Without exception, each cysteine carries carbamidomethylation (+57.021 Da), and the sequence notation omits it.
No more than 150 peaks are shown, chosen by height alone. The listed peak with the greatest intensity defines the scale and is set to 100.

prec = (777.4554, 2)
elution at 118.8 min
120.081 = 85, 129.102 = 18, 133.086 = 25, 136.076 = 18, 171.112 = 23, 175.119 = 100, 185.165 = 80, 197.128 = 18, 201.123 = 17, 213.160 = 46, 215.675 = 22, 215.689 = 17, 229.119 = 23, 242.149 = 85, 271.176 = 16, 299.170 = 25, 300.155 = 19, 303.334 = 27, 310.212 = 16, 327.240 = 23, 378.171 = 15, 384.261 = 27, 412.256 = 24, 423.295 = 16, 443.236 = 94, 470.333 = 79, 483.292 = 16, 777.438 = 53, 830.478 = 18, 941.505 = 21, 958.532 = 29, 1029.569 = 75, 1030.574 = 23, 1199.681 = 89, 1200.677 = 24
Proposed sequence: AGLIGLAQAW(diox)APLLK
How sure: good, 85%
Other contenders: none
Molecular formula: C73H120N18O19
Precursor error: -0.9 ppm
Backbone bonds with an ion: 7 of 14
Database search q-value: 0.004
Measured neutral mass: 1552.896 Da
Interpreted peaks: y1-H2O 129.102, b3 242.149, a5 384.261, b5 412.256, y4 470.333, y7 830.478, y8-NH3 941.505, y8 958.532, y9 1029.569, y9 M+1 1030.574, y11 1199.681, y11 M+1 1200.677

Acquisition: Protease for the digest: trypsin. Acquisition instrument: Q Exactive HF.